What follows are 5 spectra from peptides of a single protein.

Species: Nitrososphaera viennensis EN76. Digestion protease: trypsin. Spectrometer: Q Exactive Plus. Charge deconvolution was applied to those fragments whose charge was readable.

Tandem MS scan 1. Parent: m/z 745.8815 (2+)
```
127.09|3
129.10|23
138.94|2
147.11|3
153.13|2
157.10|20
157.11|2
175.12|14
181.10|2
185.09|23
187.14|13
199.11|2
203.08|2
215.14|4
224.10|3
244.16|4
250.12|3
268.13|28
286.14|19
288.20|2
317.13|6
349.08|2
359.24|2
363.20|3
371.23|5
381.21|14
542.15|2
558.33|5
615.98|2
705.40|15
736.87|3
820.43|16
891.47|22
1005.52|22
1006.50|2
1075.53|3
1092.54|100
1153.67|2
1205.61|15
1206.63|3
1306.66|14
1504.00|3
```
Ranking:
1) SPTISNADFAQALR: 0.99
Peaks accounted for:
175.12 y1
288.20 y2
359.24 y3
558.33 y5
705.40 y6
820.43 y7
891.47 y8
1092.54 y10
1205.61 y11
1306.66 y12
185.09 b2
286.14 b3
157.11 y1-H2O
268.13 b3-H2O
381.21 b4-H2O
157.10 a2
736.87 precursor-H2O^2
181.10 internal PT-H2O
187.14 internal TI-CO
199.11 internal PT
215.14 internal TI

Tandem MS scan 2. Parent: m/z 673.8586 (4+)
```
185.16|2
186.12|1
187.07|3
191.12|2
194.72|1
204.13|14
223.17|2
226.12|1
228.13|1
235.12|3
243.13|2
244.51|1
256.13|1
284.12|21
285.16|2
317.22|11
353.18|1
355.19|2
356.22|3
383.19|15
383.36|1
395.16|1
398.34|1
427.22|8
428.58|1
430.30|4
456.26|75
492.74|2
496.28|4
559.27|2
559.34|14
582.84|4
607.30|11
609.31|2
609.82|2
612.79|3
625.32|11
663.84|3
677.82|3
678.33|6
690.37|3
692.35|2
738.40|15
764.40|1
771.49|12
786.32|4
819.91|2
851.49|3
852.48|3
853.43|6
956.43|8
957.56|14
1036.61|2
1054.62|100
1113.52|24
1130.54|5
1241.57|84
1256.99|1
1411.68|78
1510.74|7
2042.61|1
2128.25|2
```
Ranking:
1) ARLDPHYMEQIGVQPGEVIEIIGK: 0.99
Peaks accounted for:
204.13 y2
317.22 y3
430.30 y4
559.34 y5
771.49 y7
957.56 y9
1054.62 y10
456.26 b4
690.37 b6
853.43 b7
427.22 b7^2
492.74 b8^2
1113.52 b9
1241.57 b10
677.82 b11^2
1411.68 b12
1510.74 b13
819.91 b14^2
186.12 y2-H2O
1036.61 y10-H2O
582.84 y11-H2O^2
612.79 b10-NH3^2
187.07 internal GE
226.12 internal QP
228.13 internal VQ
235.12 internal PH
243.13 internal IE
284.12 internal PGE
285.16 internal GVQ
356.22 internal IEI
383.19 internal PGEV
496.28 internal PGEVI
625.32 internal PGEVIE
786.32 internal PHYMEQ

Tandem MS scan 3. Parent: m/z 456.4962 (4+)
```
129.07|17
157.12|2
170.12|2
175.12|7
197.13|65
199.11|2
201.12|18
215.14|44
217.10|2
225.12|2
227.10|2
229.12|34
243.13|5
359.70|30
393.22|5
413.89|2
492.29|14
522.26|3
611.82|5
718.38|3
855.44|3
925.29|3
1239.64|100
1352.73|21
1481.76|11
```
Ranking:
1) EIVELPMRHPEVFAR: 0.99
Peaks accounted for:
175.12 y1
393.22 y3
492.29 y4
718.38 y6
359.70 y6^2
855.44 y7
1239.64 y10
413.89 y10^3
1352.73 y11
1481.76 y12
243.13 b2
611.82 y10-NH3^2
225.12 b2-H2O
215.14 a2
199.11 internal PE-CO
201.12 internal VE-CO
227.10 internal PE
229.12 internal VE
522.26 internal PMRH

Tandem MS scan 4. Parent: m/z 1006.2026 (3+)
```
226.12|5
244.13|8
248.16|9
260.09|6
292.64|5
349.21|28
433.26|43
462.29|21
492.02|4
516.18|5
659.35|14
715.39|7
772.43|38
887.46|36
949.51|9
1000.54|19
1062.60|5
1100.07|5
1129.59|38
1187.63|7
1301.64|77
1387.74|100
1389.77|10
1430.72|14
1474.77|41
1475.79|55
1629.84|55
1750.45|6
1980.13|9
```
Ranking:
1) RYLPEIDLEGDKISPEVLEQMVITTK: 0.99
Peaks accounted for:
248.16 y2
349.21 y3
462.29 y4
949.51 y8
1387.74 y12
1474.77 y13
433.26 b3
659.35 b5
772.43 b6
887.46 b7
1000.54 b8
1129.59 b9
1301.64 b11
1629.84 b14
244.13 internal DK

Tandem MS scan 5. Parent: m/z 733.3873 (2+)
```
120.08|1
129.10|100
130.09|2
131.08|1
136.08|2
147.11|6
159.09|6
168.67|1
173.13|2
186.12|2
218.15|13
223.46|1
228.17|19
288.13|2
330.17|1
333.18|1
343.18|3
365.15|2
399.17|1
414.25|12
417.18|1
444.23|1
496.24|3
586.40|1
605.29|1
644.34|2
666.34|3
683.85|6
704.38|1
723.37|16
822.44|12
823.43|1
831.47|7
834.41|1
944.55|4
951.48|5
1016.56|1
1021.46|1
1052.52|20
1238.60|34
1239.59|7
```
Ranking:
1) VKWTEVGGLYDAK: 0.99
Peaks accounted for:
147.11 y1
218.15 y2
333.18 y3
496.24 y4
666.34 y6
723.37 y7
822.44 y8
951.48 y9
1052.52 y10
1238.60 y11
683.85 y12^2
228.17 b2
414.25 b3
644.34 b5
129.10 y1-H2O
130.09 y1-NH3
288.13 internal WT
330.17 internal TEV
417.18 internal WTE
136.08 immonium Y
159.09 immonium W

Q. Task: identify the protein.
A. AAA family ATPase, CDC48 subfamily (cdc48-1, A0A060HGR4).

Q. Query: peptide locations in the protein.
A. ARLDPHYMEQIGVQPGEVIEIIGK (31-54), EIVELPMRHPEVFAR (201-215), RYLPEIDLEGDKISPEVLEQMVITTK (408-433), VKWTEVGGLYDAK (457-469), SPTISNADFAQALR (683-696).

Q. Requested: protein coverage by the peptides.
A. They cover 13% of the protein, 92 of its 731 residues.